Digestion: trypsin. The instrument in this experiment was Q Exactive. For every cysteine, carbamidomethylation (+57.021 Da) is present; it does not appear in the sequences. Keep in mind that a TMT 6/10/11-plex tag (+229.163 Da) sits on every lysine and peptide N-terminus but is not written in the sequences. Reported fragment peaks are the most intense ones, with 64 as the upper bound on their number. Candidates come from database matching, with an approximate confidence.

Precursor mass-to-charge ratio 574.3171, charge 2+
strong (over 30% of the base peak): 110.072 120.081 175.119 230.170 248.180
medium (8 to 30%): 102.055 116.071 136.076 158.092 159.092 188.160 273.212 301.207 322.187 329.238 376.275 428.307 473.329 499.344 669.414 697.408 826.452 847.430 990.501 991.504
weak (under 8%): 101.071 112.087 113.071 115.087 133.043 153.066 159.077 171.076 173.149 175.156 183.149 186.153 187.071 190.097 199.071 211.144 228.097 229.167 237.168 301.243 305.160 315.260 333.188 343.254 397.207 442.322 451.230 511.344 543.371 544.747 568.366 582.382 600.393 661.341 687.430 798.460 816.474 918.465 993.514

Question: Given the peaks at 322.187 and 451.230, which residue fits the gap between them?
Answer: The gap comes to 129.043. The residue that fits is glutamate (E), residue mass 129.043.

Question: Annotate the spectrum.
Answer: 175.119 [y1 +R], 322.187 [y2 +F], 451.230 [y3 +E], 847.430 [y7], 301.207 [b1 +A], 511.344 [b3 +PL], 568.366 [b4 +G], 697.408 [b5 +E], 826.452 [b6 +E], 158.092 [y1-NH3], 305.160 [y2-NH3], 273.212 [a1], 669.414 [a5], 798.460 [a6], 397.207 [int PLGE], 102.055 [imm(E)], 112.087 [imm(R-NH3)], 120.081 [imm(F)], 230.170 [whole tag]

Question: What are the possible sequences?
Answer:
- APLGEEFR (99%)

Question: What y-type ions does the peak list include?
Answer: y1, y2, y3 and y7.

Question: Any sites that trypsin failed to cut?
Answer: The peptide contains none.

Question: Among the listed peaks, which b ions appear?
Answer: b1, b3, b4, b5 and b6.